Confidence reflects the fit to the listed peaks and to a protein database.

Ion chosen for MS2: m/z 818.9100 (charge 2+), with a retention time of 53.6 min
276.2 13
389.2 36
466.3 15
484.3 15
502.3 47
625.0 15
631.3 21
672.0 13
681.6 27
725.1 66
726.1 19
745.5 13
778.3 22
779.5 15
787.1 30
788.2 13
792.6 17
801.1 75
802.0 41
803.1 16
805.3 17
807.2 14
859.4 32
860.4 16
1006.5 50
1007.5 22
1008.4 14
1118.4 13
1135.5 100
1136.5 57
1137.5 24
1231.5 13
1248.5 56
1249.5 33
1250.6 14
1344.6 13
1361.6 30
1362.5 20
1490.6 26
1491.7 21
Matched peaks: 745.5 [y6], 859.4 [y7 +N], 1006.5 [y8 +M(+15.99)], 1135.5 [y9 +E], 1248.5 [y10 +L], 625.0 [y10++], 681.6 [y11++ +L], 725.1 [y12++ +S], 778.3 [b7], 1490.6 [b13], 1118.4 [b10-NH3], 1344.6 [b12-NH3], 276.2 [y2 or b3], 389.2 [y3 or b4], 484.3 [y4-H2O or b5-H2O], 502.3 [y4 or b5], 631.3 [b6 or y5], 1231.5 [b11-NH3 or y10-NH3], 1361.6 [y11 or b12], 860.4 [y7 isotope], 1007.5 [y8 isotope], 1136.5 [y9 isotope], 1249.5 [y10 isotope], 1491.7 [b13 isotope]
First choice: STSLLEM(+15.99)NNELLEK
Posterior probability: 0.99
Mods: oxidation on M7
Elemental formula: C68H117N17O27S
Calculated mass: 1635.8026 Da
Precursor error: +1.8 ppm
Matched intensity: 68%
Backbone bonds with an ion: 8 of 13
Measured neutral mass: 1635.805 Da
Stretches of unproven order: S1-T2, N9-E13

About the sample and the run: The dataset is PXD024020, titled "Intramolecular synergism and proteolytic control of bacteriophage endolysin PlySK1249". Species in the dataset: Streptococcus agalactiae FSL S3-026 and Streptococcus dysgalactiae subsp. equisimilis SK1249. Protease for the digest: trypsin. MS2 resolution: low (0.5 m/z tolerance).